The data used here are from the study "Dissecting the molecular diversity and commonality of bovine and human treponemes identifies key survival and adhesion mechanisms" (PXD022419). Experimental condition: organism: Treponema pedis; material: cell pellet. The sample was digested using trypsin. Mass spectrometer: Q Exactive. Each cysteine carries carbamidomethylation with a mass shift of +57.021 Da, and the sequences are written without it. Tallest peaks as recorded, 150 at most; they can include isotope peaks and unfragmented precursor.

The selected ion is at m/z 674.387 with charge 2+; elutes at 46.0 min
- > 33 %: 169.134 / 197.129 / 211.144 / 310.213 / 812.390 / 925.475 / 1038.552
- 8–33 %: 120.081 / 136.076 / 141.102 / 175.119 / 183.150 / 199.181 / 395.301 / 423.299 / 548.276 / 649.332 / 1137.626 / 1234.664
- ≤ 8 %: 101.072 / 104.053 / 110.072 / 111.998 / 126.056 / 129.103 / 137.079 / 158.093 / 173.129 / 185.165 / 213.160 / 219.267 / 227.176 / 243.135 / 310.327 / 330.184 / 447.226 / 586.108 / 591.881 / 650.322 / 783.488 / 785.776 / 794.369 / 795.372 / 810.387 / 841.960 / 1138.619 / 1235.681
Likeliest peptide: IPVIIYTTSGGAR (99%)
PTMs: none; Molecular formula: C61H102N16O18; Theoretical neutral mass: 1346.7558 Da; Bonds covered: 9 of 12; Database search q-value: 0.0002; Precursor neutral mass: 1346.759 Da; Order taken from the database: S9-A12
Matched peaks:
m/z 136.076: imm. Y
m/z 137.079: imm. Y isotope
m/z 158.093: y1-NH3
m/z 169.134: internal-PV-CO
m/z 175.119: y1
m/z 183.150: a2
m/z 185.165: internal-VI-CO
m/z 197.129: internal-PV
m/z 199.181: internal-II-CO
m/z 211.144: b2
m/z 213.160: internal-VI
m/z 227.176: internal-II
m/z 310.213: b3
m/z 395.301: a4
m/z 423.299: b4
m/z 447.226: y5
m/z 548.276: y6
m/z 649.332: y7
m/z 794.369: y8-H2O
m/z 795.372: y8-H2O isotope
m/z 812.390: y8
m/z 925.475: y9
m/z 1038.552: y10
m/z 1137.626: y11
m/z 1234.664: y12